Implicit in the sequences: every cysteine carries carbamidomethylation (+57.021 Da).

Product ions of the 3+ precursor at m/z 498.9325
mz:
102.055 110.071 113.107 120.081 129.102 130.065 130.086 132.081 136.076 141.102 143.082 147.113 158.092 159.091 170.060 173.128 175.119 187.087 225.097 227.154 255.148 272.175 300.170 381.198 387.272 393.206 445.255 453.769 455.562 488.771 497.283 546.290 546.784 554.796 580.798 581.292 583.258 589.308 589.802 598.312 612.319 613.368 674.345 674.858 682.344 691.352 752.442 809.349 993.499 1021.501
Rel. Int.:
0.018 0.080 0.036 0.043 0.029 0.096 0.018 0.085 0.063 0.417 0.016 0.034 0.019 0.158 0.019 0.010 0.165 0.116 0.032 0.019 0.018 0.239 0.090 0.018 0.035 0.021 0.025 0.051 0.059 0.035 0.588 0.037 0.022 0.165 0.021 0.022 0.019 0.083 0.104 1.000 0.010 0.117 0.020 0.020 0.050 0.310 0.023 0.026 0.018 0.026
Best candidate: LWSN[+0.9840]SHRPELVR 99%
Modified residues: deamidation on N4; Calculated monoisotopic mass: 1493.7739 Da; Precursor error: +1.2 ppm; Intensity explained: 72%; Bond coverage: 8 of 11; Species: Homo sapiens; Measured neutral mass: 1493.776 Da; Residues whose order the peaks leave open: H6-R7, P8-E9, L10-V11
Ions assigned: immonium E at 102.055 | immonium H at 110.071 | y1-NH3+ at 158.092 | immonium W at 159.091 | y1+ at 175.119 | int SH at 225.097 | a2+ at 272.175 | b2+ at 300.170 | int SHR at 381.198 | y3+ at 387.272 | y7-NH3++ at 445.255 | y7++ at 453.769 | y8-NH3++ at 488.771 | y8++ at 497.283 | y9++ at 554.796 | y10-H2O++ at 589.308 | y10-NH3++ at 589.802 | y10++ at 598.312 | y5+ at 613.368 | y11-H2O++ at 682.344 | y11++ at 691.352 | y6-NH3+ at 752.442

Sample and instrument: The sample derives from Homo sapiens. The sample: method: Q Exactive, LC-MS/MS. Proteins were proteolysed with trypsin. Fragmentation: HCD.